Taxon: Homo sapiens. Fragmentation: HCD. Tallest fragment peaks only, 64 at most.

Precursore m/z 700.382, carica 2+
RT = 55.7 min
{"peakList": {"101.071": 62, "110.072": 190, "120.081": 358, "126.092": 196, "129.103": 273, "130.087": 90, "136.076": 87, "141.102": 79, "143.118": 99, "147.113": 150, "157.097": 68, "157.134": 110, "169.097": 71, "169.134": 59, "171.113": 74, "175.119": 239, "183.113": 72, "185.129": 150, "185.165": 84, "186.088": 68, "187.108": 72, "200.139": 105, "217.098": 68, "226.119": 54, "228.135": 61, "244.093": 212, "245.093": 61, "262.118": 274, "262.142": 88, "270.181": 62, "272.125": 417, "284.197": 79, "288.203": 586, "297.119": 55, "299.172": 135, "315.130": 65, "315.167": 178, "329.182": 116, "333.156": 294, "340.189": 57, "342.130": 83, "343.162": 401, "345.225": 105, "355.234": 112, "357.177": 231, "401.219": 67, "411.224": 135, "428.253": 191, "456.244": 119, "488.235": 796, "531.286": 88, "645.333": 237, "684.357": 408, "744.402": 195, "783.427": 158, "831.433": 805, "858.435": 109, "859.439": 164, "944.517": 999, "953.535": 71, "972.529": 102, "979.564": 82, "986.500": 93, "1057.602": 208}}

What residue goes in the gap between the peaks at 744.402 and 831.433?
A difference of 87.031 is observed; it matches serine (S), residue mass 87.032.

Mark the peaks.
129.10 [a2] | 157.10 [b2] | 157.13 [int. AI-CO] | 169.10 [int. SV-H2O] | 175.12 [y1] | 185.13 [int. AI] | 187.11 [int. SV] | 244.09 [int. GDA] | 272.13 [b3] | 288.20 [y2] | 315.17 [a4] | 343.16 [b4] | 357.18 [int. GDAI] | 428.25 [a5] | 456.24 [b5] | 531.29 [y5] | 645.33 [y6] | 744.40 [y7] | 831.43 [y8] | 944.52 [y9] | 1057.60 [y10]

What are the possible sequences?
VGDAILSVNGADLR
P(correct): 99%

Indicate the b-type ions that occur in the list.
b2, b3, b4 and b5.